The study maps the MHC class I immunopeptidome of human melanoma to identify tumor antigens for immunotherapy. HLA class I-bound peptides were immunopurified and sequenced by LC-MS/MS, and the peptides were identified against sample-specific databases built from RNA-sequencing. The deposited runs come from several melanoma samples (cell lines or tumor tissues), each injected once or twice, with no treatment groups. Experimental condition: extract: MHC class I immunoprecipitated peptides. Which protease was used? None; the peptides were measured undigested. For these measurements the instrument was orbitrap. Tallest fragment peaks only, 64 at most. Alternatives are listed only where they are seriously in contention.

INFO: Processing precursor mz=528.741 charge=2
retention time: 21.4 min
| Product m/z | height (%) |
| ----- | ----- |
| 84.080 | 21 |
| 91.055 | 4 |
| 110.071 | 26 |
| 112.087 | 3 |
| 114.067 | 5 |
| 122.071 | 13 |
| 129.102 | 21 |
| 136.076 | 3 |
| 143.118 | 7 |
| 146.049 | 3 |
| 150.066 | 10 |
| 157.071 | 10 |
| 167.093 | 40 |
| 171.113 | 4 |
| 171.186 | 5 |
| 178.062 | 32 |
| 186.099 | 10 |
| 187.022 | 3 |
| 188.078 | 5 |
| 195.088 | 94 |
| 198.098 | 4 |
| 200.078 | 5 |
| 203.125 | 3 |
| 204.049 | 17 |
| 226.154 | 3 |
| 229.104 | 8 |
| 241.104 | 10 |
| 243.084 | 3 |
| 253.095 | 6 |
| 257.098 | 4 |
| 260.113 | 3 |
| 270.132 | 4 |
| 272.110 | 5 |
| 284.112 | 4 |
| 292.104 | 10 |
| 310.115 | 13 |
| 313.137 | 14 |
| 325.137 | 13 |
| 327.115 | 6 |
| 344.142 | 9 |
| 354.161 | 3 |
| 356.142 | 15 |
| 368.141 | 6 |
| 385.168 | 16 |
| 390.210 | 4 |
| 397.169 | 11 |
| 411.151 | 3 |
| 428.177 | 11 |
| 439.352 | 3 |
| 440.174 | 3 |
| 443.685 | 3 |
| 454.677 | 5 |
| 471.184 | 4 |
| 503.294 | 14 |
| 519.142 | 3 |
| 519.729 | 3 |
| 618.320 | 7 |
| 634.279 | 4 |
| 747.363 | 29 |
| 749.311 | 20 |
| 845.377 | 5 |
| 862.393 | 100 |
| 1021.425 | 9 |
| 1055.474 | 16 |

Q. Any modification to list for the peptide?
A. No, nothing to report.

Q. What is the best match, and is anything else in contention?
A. GHDEDNTRI [high, 99%]

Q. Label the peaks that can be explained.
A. Imm-H 110.07, Imm-R-NH3 112.09, a_2 167.09, b_2 195.09, internal HD 253.10, b_3-H2O 292.10, b_3 310.12, b_8-NH3++ 454.68, y_4 503.29, prec-H2O++ 519.73, y_5 618.32, y_6 747.36, y_7 862.39